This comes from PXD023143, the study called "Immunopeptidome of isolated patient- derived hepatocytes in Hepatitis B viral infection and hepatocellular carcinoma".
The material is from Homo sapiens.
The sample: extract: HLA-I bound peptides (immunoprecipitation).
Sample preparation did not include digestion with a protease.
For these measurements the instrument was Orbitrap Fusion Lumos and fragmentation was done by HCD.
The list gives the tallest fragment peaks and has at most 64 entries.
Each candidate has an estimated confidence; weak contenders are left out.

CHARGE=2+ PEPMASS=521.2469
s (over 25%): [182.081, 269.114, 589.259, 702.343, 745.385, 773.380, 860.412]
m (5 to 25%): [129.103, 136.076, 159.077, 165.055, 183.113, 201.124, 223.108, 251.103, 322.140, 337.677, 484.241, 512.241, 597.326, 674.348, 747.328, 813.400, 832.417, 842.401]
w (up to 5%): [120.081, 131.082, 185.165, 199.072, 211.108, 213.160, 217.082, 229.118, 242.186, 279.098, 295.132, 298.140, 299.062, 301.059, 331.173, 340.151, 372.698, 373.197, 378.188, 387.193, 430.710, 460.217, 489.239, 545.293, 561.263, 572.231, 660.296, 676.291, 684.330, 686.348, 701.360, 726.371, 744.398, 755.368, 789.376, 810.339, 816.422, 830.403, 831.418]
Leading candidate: SSREEIASY (0.99)
Modifications: none | Elemental formula: C43H68N12O18 | Monoisotopic mass: 1040.4775 Da | Mass error: +1.7 ppm | Protein match: Tyrosine aminotransferase (TAT, P17735) | Residues: 117-125 | Protein's organism: Homo sapiens | Observed mass: 1040.479 Da | Order taken from the database: S1-R3
Fragment matches: b7 at 773.38; y1 at 182.08; y2 at 269.11; b8 at 860.41; b6 at 702.34; b5 at 589.26; a7 at 745.39; immonium Y at 136.08; b8-H2O at 842.40; a8 at 832.42; prec-H2O 2+ at 512.24; a6 at 674.35; y3-H2O at 322.14; y2-H2O at 251.10; int(AS) at 159.08; a5 at 561.26; y3 at 340.15; b7-H2O at 755.37; b8 2+ at 430.71; b3 at 331.17; b7 2+ at 387.19; int(AS-CO) at 131.08; b4 at 460.22; b5-NH3 at 572.23; b5 2+ at 295.13; b6-H2O at 684.33; b7-H2O 2+ at 378.19